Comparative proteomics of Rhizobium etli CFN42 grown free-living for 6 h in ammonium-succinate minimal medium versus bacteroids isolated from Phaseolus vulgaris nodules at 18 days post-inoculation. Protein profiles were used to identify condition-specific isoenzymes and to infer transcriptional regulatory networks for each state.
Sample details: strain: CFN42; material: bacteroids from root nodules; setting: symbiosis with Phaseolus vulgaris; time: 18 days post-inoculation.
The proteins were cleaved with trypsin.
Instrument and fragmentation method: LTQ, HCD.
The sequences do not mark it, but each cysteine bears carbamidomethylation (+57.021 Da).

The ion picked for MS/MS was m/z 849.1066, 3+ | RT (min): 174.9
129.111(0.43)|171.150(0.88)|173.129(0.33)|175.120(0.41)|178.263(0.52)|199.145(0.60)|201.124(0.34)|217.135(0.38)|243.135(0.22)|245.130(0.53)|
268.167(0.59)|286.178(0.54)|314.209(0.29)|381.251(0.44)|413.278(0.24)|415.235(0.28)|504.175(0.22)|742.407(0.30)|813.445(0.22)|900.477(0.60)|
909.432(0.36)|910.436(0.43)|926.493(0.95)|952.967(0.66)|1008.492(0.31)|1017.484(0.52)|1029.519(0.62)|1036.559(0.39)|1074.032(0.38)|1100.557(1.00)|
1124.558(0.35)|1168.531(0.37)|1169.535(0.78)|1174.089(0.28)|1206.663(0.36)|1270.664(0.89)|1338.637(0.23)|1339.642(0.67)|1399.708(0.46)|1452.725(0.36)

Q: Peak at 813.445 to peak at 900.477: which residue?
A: Observed difference: 87.032. Matching residue: serine (S). Residue mass: 87.032.

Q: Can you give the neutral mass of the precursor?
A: Mass (neutral) 2544.298 Da, computed as (m/z − 1.00728) × 3.

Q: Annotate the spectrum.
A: 175.12: y1; 742.41: y6; 813.45: y7; 900.48: y8; 1029.52: y9; 1100.56: y10; 1270.66: y12; 1399.71: y13; 952.97: y18++; 1017.48: y19++; 1074.03: y20++; 1174.09: y22++; 199.15: b2; 286.18: b3; 1036.56: y10-CH4SO; 1206.66: y12-CH4SO; 1008.49: y19-H2O++; 268.17: b3-H2O; 381.25: b4-H2O; 171.15: a2; 173.13: internal-SL-CO; 201.12: internal-SL; 243.14: internal-LE; 314.21: internal-SLL; 413.28: internal-VSLL

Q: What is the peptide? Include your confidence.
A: VVSLLEGGYDLEGLAESAGM[+15.9949]HILR
Confidence: 0.99

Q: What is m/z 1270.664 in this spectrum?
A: The signal at m/z 1270.664 is annotated y12: the last 12 residues (GLAESAGMHILR), charge 1+.